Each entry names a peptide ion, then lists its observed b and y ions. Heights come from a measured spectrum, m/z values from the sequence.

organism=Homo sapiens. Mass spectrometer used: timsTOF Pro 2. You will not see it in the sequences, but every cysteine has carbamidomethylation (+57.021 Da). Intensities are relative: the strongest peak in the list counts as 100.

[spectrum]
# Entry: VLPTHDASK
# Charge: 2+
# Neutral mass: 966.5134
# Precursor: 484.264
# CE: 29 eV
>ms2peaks
213.160   5.35 = b2
234.145   6.79 = y2
305.182   8.06 = y3
420.209   11.97 = y4
548.319   6.50 = b5
557.268   18.41 = y5
658.315   21.86 = y6
663.346   5.64 = b6
734.383   3.16 = b7
755.368   100.00 = y7
821.415   7.37 = b8
868.452   5.75 = y8

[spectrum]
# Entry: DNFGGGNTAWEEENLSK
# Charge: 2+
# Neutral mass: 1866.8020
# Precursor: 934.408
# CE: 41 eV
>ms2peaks
434.167   92.77 = b4
461.272   71.00 = y4
548.210   55.81 = b6
719.357   100.00 = y6
763.301   67.38 = b8
848.400   36.96 = y7
1020.417   45.65 = b10
1034.479   34.06 = y8
1105.516   89.11 = y9
1278.502   56.54 = b12
1377.628   41.31 = y12
1434.650   41.31 = y13
1491.671   49.27 = y14
1521.588   57.23 = b14

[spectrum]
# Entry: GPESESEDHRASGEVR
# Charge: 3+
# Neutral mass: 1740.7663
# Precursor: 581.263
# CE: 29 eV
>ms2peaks
284.124   22.67 = b3
371.156   31.69 = b4
456.244   35.77 = y8^2+
513.757   34.89 = y9^2+
562.734   42.16 = b10^2+
578.279   36.62 = y10^2+
618.321   28.49 = y6
621.795   100.00 = y11^2+
686.316   82.57 = y12^2+
716.273   28.20 = b7
729.832   82.57 = y13^2+
734.800   31.10 = b14^2+
794.353   39.53 = y14^2+
831.300   36.62 = b8
968.359   24.13 = b9

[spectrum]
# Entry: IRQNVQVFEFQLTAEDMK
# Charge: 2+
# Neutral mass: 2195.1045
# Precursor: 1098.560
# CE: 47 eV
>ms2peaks
278.153   46.46 = y2
522.223   76.76 = y4
593.260   50.39 = y5
611.362   100.00 = b5
1114.600   15.75 = b9

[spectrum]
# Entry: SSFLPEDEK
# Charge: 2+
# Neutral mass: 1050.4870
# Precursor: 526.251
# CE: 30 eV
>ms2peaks
520.225   87.74 = y4
617.278   100.00 = y5
730.362   52.05 = y6
877.430   75.00 = y7
964.462   45.92 = y8

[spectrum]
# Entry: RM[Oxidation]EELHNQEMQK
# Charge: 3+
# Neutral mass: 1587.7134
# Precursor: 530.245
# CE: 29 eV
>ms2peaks
406.690   60.64 = b6^2+
457.711   100.00 = y7^2+
463.711   51.95 = b7^2+
527.740   89.21 = b8^2+
562.229   30.03 = b4
592.262   36.65 = b9^2+
657.782   36.94 = b10^2+
663.313   19.52 = y5
675.313   42.04 = b5
721.811   16.82 = b11^2+
777.356   18.32 = y6
914.415   11.41 = y7

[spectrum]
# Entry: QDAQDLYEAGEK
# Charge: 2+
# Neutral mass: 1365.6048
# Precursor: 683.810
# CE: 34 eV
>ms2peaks
244.093   76.42 = b2
315.130   38.67 = b3
333.177   72.17 = y3
404.214   49.54 = y4
443.188   46.70 = b4
533.257   100.00 = y5
558.215   63.18 = b5
671.299   43.41 = b6
696.320   82.57 = y6
809.404   62.74 = y7
924.431   89.60 = y8
1052.490   47.63 = y9
1123.527   49.05 = y10
1238.554   16.50 = y11

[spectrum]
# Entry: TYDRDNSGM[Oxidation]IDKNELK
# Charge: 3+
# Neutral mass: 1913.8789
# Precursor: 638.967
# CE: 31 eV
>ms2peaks
528.706   60.40 = b9^2+
532.276   100.00 = y9^2+
631.377   16.98 = y5
632.814   79.74 = y11^2+
746.404   20.75 = y6
765.316   58.50 = b6
825.891   61.33 = y14^2+
828.352   38.67 = b14^2+
852.348   41.50 = b7
884.894   47.17 = b15^2+
909.370   45.75 = b8
1056.405   69.34 = b9
1169.489   20.75 = b10

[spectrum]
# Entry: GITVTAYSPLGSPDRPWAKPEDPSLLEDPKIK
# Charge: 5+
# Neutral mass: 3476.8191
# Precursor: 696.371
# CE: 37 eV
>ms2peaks
260.197   78.81 = y2
272.160   70.85 = b3
388.292   66.21 = y3
472.277   100.00 = b5
485.345   90.09 = y4
600.372   50.34 = y5
729.414   52.98 = y6
758.394   42.38 = b15^2+
842.498   43.04 = y7
955.582   63.57 = y8
1139.667   39.06 = y10
1238.148   17.22 = y22^2+
1244.652   56.30 = b13
1254.694   25.17 = y11
1294.690   88.09 = y23^2+

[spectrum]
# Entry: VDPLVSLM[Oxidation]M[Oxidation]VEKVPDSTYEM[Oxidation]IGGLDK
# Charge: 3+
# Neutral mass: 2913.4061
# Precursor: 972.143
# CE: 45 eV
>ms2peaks
425.239   88.67 = b4
524.308   97.17 = b5
602.351   89.60 = y6
878.429   67.92 = y8
1096.002   96.24 = y19^2+
1196.060   88.67 = y21^2+
1229.572   100.00 = y11
1441.651   66.99 = y13

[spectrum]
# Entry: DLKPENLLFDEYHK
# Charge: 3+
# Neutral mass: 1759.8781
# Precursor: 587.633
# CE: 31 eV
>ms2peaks
284.172   50.68 = y2
357.213   31.27 = b3
447.235   56.40 = y3
576.278   27.76 = y4
583.309   41.85 = b5
654.317   61.23 = y10^2+
691.305   62.55 = y5
697.352   64.75 = b6
702.843   81.93 = y11^2+
807.894   92.97 = b13^2+
810.436   34.79 = b7
838.373   100.00 = y6
923.520   36.13 = b8
951.457   35.25 = y7

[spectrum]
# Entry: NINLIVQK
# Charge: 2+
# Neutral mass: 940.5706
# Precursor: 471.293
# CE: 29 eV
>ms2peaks
228.134   37.57 = b2
342.177   46.73 = b3
374.240   52.64 = y3
487.324   54.88 = y4
568.345   23.85 = b5
600.408   60.79 = y5
667.414   25.49 = b6
714.451   100.00 = y6
827.535   32.03 = y7

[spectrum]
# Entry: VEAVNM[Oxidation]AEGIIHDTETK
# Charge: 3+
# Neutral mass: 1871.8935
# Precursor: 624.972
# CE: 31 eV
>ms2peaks
229.118   40.50 = b2
300.155   87.35 = b3
365.672   73.44 = y6^2+
478.251   31.64 = y4
507.267   52.34 = y9^2+
513.267   54.00 = b5
571.788   35.86 = y10^2+
593.278   34.18 = y5
607.307   46.41 = y11^2+
680.824   43.87 = y12^2+
730.337   100.00 = y6
731.339   27.42 = b7
737.846   73.00 = y13^2+
787.380   44.31 = y14^2+
822.898   70.90 = y15^2+
843.421   47.27 = y7
860.382   40.09 = b8
887.420   48.54 = y16^2+
956.505   32.91 = y8
1013.526   33.33 = y9
1030.487   49.37 = b10
1142.569   39.23 = y10
1213.606   51.46 = y11

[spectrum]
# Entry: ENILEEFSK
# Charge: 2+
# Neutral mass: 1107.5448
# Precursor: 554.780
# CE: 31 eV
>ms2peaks
244.093   42.99 = b2
357.177   43.68 = b3
470.261   58.35 = b4
510.256   64.16 = y4
639.298   84.28 = y5
752.383   100.00 = y6
865.467   44.70 = y7
979.509   31.74 = y8